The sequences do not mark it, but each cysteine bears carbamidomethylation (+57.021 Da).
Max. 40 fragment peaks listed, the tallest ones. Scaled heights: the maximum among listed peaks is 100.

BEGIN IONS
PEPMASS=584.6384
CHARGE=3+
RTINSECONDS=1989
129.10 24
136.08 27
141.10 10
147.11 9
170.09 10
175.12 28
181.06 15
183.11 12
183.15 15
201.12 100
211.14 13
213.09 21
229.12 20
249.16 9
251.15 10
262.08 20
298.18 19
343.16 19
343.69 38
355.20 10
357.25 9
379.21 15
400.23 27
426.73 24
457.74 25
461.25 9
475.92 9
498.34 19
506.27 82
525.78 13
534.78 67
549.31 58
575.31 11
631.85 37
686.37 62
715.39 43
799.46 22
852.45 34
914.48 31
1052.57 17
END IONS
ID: DLNM(ox)PLSIHGCPIIR
Match probability: 99%
Error: +4.3 ppm | Bond coverage: 8 of 14 | Order not shown by the fragments: D1-L2, P5-L6, S7-I8, G10-C11, P12-I14
Fragment annotation: y1 (175.12), a2 (201.12), b2 (229.12), int PLS (298.18), b3 (343.16), y7++ (426.73), y4 (498.34), y11++ (631.85), y6 (715.39), y7 (852.45), y9 (1052.57)

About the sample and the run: Sample origin: Roseburia intestinalis L1-82. The study asks how the gut Firmicute Roseburia intestinalis degrades dietary β-mannans. Cultures grown on YCFA with glucose or acetylated galactoglucomannan (AcGGM) as sole carbon source were compared by label-free proteomics of gel-fractionated proteins. Sample details: strain: L1-82; genome: PRJNA30005; medium: YCFA with 0.5% acetylated galactoglucomannan; time: mid-exponential phase. Proteolysis was carried out with trypsin. The mass spectrometer used was Q Exactive, with HCD as the fragmentation method.